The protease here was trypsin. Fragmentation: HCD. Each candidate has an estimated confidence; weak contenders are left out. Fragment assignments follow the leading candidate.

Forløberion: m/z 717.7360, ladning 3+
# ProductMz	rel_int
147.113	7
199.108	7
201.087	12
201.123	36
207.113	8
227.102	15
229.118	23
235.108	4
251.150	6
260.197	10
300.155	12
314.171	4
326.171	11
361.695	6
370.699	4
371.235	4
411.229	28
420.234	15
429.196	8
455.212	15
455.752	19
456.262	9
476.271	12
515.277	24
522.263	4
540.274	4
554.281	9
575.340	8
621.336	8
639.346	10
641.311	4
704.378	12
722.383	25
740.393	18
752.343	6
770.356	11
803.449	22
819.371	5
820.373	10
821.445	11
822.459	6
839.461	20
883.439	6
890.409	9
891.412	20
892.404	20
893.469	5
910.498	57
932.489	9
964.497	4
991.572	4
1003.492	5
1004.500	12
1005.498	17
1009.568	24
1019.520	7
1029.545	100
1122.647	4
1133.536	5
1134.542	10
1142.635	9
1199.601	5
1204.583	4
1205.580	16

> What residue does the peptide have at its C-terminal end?
K, lysine.

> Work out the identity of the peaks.
y1	147.113
internal-PE-CO	199.108
internal-TV	201.123
internal-PE	227.102
b2	251.150
y2	260.197
internal-PEV	326.171
b7-H2O++	361.695
b7++	370.699
b8-H2O++	411.229
b8++	420.234
internal-PEVE	455.212
b9++	455.752
y4	476.271
y9++	515.277
b5-H2O	522.263
b5	540.274
internal-PEVEV	554.281
y5	575.340
b6-H2O	621.336
b6	639.346
internal-PEVEVS	641.311
y6	704.378
b7-H2O	722.383
b7	740.393
y7	803.449
b8-H2O	821.445
b8	839.461
b9	910.498
y8	932.489
b10	1009.568
y9	1029.545
b11	1122.647
y10	1142.635

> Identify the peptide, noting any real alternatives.
IHTSTVTVAVIPEVEVSEIK [99%]
Probably co-isolated: DIAELADDEAEIK, 2+, precursor 716.35. Ions: b2 229.118, b3 300.155, b4 429.196, y7 819.371, y8 890.409, y9 1003.492